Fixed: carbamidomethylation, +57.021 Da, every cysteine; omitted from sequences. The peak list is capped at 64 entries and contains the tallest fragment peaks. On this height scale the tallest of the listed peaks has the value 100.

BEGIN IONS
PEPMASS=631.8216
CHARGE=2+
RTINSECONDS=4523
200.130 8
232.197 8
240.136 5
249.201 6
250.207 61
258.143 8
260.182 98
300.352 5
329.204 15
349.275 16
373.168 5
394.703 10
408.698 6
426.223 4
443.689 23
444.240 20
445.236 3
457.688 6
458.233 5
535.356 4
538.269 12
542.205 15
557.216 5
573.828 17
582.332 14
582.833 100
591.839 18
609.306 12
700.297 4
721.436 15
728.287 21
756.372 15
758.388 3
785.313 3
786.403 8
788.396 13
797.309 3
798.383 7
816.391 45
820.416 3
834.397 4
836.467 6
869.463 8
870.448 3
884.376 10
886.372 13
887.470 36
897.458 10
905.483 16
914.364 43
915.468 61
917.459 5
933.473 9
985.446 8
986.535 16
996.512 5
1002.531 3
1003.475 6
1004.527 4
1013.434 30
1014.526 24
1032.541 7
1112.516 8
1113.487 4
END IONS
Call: R[Label:13C(6)]PS[Phospho]DWWVVK[Label:2H(4)] (confidence 0.99)
Formula: C50[13C]6H78[2H]4N15O16P | Precursor mass error: +2.6 ppm | Cleavages seen: 7 of 8 | Precursor neutral mass: 1261.629 Da
Fragment matches:
* 250.207 = y2+
* 349.275 = y3+
* 535.356 = y4+
* 721.436 = y5+
* 836.467 = y6+
* 260.182 = b2+
* 542.205 = b4+
* 728.287 = b5+
* 914.364 = b6+
* 457.688 = b6++
* 1013.434 = b7+
* 1112.516 = b8+
* 232.197 = y2-H2O+
* 905.483 = y7-H3PO4+
* 985.446 = y7-H2O+
* 1002.531 = y8-H3PO4+
* 329.204 = b3-H3PO4+
* 816.391 = b6-H3PO4+
* 408.698 = b6-H3PO4++
* 915.468 = b7-H3PO4+
* 458.233 = b7-H3PO4++
* 1014.526 = b8-H3PO4+
* 700.297 = a5+
* 886.372 = a6+
* 582.833 = precursor-H3PO4++
* 373.168 = WW internal

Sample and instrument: The sample derives from Homo sapiens. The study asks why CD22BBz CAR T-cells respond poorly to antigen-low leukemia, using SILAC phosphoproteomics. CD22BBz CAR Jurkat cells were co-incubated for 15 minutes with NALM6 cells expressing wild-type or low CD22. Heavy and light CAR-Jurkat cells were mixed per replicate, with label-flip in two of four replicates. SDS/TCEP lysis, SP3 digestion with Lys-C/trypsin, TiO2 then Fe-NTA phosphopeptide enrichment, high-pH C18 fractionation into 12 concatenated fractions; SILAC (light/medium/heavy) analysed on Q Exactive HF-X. Conditions of this sample: strain: Jurkat (CD22BBz CAR clone) co-incubated with NALM6; material: cells; time: 15 min co-incubation; extract: phosphopeptides (TiO2 and Fe-NTA enrichment); fraction: high pH fraction 11. Peptides were generated by digestion with trypsin. Instrument: Q Exactive HF-X; fragmentation: HCD.